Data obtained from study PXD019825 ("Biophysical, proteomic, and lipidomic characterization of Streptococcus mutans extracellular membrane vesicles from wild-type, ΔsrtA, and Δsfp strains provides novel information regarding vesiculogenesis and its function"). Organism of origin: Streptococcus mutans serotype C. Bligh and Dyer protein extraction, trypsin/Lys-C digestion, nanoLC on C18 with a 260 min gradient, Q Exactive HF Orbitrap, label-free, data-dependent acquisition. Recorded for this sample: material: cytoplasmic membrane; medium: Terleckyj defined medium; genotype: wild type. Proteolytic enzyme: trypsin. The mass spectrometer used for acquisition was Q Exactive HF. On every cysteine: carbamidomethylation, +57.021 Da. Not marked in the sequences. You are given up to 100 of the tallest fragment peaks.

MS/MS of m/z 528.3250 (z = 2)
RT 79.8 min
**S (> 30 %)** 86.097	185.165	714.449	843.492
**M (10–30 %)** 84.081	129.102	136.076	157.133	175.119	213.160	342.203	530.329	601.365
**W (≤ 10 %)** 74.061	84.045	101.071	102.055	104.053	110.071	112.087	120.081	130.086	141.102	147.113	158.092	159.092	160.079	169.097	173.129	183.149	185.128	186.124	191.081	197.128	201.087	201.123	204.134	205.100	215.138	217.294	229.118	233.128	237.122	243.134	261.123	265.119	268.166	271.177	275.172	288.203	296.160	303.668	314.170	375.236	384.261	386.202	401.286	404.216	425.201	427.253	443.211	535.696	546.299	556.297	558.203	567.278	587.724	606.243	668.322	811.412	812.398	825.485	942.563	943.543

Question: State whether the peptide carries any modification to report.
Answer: No, none to report.

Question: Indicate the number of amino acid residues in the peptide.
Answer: Length: 9 residues.

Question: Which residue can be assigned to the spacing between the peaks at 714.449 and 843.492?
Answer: Spacing 129.043 -> glutamate (E), residue mass 129.043.

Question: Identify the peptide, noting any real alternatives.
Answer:
- LVELAEIIR (99%)

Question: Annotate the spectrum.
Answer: 175.119 -> y_1; 288.203 -> y_2; 401.286 -> y_3; 530.329 -> y_4; 601.365 -> y_5; 714.449 -> y_6; 843.492 -> y_7; 942.563 -> y_8; 213.160 -> b_2; 342.203 -> b_3; 158.092 -> y_1-NH3; 271.177 -> y_2-NH3; 384.261 -> y_3-NH3; 825.485 -> y_7-H2O; 185.165 -> a_2; 157.133 -> LA-CO internal; 185.128 -> LA internal; 201.087 -> AE internal; 201.123 -> VE-CO internal; 215.138 -> EL-CO internal; 229.118 -> VE internal; 243.134 -> EL internal; 296.160 -> ELA-H2O internal; 314.170 -> ELA internal; 427.253 -> LAEI internal; 443.211 -> ELAE internal; 84.045 -> imm(E-H2O); 86.097 -> imm(L/I); 102.055 -> imm(E); 112.087 -> imm(R-NH3)

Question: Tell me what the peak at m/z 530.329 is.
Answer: The ion y_4 accounts for m/z 530.329: the last 4 residues (EIIR), charge 1+.

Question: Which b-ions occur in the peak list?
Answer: b2 and b3.

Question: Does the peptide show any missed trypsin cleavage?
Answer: None.

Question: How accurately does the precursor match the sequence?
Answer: The error is -3.0 ppm relative to the theoretical m/z of 528.3266.